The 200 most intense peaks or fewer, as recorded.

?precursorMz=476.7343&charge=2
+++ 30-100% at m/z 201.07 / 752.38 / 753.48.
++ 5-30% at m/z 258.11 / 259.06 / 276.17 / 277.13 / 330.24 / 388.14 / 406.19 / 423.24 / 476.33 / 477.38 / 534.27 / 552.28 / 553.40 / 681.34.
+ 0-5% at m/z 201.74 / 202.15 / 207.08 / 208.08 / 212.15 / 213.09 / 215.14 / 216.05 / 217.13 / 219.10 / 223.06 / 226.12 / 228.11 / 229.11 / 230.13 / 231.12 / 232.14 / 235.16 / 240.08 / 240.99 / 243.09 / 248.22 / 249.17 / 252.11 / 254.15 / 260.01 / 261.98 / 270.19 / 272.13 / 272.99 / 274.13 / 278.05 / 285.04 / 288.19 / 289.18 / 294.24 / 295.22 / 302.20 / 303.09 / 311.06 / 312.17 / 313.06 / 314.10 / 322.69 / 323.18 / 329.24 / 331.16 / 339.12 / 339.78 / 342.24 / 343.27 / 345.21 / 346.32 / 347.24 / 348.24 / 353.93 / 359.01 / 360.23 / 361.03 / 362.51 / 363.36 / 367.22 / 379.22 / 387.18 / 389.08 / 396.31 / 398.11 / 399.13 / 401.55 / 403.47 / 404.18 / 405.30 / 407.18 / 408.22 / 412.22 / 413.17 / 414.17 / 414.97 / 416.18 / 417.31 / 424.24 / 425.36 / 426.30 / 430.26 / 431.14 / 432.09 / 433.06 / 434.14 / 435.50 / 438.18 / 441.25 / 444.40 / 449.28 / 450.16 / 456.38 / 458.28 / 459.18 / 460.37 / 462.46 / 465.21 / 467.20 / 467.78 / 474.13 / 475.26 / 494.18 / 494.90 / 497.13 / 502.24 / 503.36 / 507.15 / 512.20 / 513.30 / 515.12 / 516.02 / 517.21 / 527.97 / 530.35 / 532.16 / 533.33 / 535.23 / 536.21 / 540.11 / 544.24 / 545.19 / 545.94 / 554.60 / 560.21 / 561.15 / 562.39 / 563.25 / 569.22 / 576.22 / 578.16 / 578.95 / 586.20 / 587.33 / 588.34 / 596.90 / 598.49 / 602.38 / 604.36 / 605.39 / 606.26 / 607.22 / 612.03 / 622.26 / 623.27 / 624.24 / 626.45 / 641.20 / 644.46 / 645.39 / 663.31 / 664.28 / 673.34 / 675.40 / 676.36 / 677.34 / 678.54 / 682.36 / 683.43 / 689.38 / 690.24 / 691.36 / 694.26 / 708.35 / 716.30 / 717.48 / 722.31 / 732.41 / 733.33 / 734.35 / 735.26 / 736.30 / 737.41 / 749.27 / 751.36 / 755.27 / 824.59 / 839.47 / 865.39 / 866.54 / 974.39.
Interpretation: SIAEEFEK
Certainty: very high, 99%
Lower-ranked matches: none
Modifications: none
Formula: C42H65N9O16
Calculated monoisotopic mass: 951.4549 Da
Intensity explained: 55%
Backbone bonds with an ion: 5 of 7
Neutral mass: 951.454 Da
Peptide ends: one end was not made by the enzyme
Peak labels:
201.07 → b2
258.11 → y2-H2O
272.13 → b3
276.17 → y2
406.19 → y3-NH3
407.18 → y3-NH3 13C
423.24 → y3
424.24 → y3 13C
534.27 → y4-H2O
552.28 → y4
553.40 → y4 13C
663.31 → y5-H2O
664.28 → y5-H2O 13C
681.34 → y5
682.36 → y5 13C
734.35 → y6-H2O
735.26 → y6-H2O 13C
752.38 → y6
753.48 → y6 13C

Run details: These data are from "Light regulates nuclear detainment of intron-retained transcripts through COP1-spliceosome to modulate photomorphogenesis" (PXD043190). Taxon: Arabidopsis thaliana. Experimental condition: genotype: DCS6 overexpression (YFP tag); treatment: immunoprecipitation bait DCS6 (YFP tag). The digest was prepared with trypsin. Instrument: Orbitrap Fusion, HCD. Fragments were measured at unit resolution, so match them within 0.5 m/z.